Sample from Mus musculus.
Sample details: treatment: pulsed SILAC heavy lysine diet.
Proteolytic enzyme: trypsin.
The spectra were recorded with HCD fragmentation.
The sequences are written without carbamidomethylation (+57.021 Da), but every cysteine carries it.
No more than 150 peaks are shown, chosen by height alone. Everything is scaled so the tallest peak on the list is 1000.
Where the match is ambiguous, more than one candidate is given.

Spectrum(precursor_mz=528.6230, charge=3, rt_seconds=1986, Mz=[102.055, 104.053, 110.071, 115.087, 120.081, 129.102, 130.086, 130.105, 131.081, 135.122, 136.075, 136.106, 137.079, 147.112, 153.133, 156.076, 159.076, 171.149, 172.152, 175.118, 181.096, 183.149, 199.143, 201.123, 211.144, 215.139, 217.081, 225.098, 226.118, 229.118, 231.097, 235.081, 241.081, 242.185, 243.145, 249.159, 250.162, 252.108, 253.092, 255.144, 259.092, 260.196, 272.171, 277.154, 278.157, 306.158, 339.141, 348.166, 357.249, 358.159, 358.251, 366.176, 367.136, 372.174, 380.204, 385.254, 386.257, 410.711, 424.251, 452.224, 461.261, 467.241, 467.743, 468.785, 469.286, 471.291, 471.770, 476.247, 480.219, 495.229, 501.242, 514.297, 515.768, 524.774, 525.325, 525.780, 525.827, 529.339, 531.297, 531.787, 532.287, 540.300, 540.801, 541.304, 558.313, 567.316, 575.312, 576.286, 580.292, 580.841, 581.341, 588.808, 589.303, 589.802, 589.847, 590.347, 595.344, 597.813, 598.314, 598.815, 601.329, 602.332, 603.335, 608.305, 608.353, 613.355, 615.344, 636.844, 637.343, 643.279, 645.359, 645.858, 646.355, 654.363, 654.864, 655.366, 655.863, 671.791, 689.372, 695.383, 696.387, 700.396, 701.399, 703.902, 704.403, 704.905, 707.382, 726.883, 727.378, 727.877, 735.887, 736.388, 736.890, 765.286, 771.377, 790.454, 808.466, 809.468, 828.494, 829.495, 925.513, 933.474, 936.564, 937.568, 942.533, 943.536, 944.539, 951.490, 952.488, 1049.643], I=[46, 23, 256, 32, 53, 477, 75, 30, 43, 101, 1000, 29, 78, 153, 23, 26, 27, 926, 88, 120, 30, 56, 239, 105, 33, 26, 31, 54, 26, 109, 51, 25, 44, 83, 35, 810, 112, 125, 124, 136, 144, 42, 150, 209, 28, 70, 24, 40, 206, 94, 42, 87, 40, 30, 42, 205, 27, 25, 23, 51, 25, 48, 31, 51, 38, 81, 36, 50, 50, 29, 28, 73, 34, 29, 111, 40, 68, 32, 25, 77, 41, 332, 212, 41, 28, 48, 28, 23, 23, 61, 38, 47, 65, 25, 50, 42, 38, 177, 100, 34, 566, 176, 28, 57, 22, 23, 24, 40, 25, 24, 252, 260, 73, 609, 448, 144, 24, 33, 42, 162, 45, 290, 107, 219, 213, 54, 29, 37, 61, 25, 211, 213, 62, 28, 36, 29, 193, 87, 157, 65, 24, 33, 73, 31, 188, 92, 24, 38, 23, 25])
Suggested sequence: LYLDHNKVSELPR
Match confidence: 0.99
Mods: none
Elemental formula: C71H114N20O21
Theoretical neutral mass: 1582.8467 Da
Precursor mass error: +0.3 ppm
Explained intensity: 49%
Cleavages seen: 12 of 12
From protein: Chondroadherin (Chad, O55226)
Organism: Mus musculus
Cleavage: one end was not made by the enzyme
Peaks accounted for: 175.118 y1+ +R, 272.171 y2+ +P, 385.254 y3+ +L, 514.297 y4+ +E, 601.329 y5+ +S, 700.396 y6+ +V, 828.494 y7+ +K, 942.533 y8+ +N, 471.770 y8++, 540.300 y9++ +H, 597.813 y10++ +D, 735.887 y12++ +YL, 277.154 b2+ +LY, 255.144 y2-NH3+, 925.513 y8-NH3+, 531.297 y9-H2O++, 531.787 y9-NH3++, 588.808 y10-H2O++, 589.303 y10-NH3++, 726.883 y12-H2O++, 727.378 y12-NH3++, 249.159 a2+, 183.149 internal LP-CO, 201.123 internal LD-CO, 211.144 internal LP, 217.081 internal SE, 225.098 internal DH-CO, 229.118 internal LD, 243.145 internal NK, 252.108 internal HN, 253.092 internal DH, 366.176 internal LDH, 367.136 internal DHN, 380.204 internal HNK, 480.219 internal LDHN, 495.229 internal DHNK, 102.055 immonium E, 110.071 immonium H, 136.075 immonium Y, 137.079 immonium Y isotope, 250.162 a2+ isotope, 278.157 b2+ isotope, 386.257 y3+ isotope, 532.287 y9-NH3++ isotope, 540.801 y9++ isotope, 541.304 y9++ 2nd isotope, 589.802 y10-NH3++ isotope, 598.314 y10++ isotope, 598.815 y10++ 2nd isotope, 602.332 y5+ isotope, 603.335 y5+ 2nd isotope, 701.399 y6+ isotope, 727.877 y12-NH3++ isotope, 736.388 y12++ isotope, 736.890 y12++ 2nd isotope, 829.495 y7+ isotope, 943.536 y8+ isotope, 944.539 y8+ 2nd isotope